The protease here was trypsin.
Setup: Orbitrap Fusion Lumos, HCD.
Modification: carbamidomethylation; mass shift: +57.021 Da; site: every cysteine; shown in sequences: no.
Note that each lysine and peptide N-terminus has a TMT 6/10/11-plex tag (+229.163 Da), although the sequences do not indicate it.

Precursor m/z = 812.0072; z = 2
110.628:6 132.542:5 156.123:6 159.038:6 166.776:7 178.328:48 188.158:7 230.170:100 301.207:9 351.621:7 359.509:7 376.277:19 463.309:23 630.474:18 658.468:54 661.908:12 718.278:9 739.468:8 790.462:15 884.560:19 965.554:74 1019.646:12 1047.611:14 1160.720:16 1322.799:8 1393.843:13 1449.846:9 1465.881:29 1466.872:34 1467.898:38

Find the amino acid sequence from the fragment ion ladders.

The precursor appears at m/z 812.0072 with charge 2+; its neutral mass is 1622.000 Da.

In the y series, reading runs from the C-terminus and begins at water plus a proton (19.018):
y1 376.277: +357.259 = K(+229.16)
y2 463.309: +87.032 = S
y4 739.468: +276.159 = a gap consistent with L/I + Y
y6 965.554: +226.086 = a gap consistent with E + P
y7 1322.799: +357.245 = K(+229.16)
Whole peptide (MH+) minus the last y ion: 300.21 = A with the terminal +229.16

The b ladder begins at 1.007 (a proton) and is read from the N-terminus:
b1 301.207: +300.200 = A with the terminal +229.16
b2 658.468: +357.261 = K(+229.16)
b4 884.560: +226.092 = a gap consistent with E + P
b5 1047.611: +163.051 = Y
From the final b ion to the whole peptide (MH+ minus water): 557.39 = an open gap

Across the two ladders, b 1047.611 to the complement of y 463.309: 113.09 = L/I

Combined: AK<226.092>YLSK. These steps give only the mass of each gap. Each L may be isoleucine.

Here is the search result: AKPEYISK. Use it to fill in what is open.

Gap 226.092 -> PE (226.095)
Peptide mass: 1622.001 Da (calculated).

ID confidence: very high
Annotated peaks:
| m/z | ion |
|---|---|
| 230.17 | tag ion |
| 301.21 | b1 |
| 376.28 | y1 |
| 463.31 | y2 |
| 630.47 | a2 |
| 658.47 | b2 |
| 661.91 | y7++ |
| 739.47 | y4 |
| 884.56 | b4 |
| 965.55 | y6 |
| 1047.61 | b5 |
| 1160.72 | b6 |
| 1322.80 | y7 |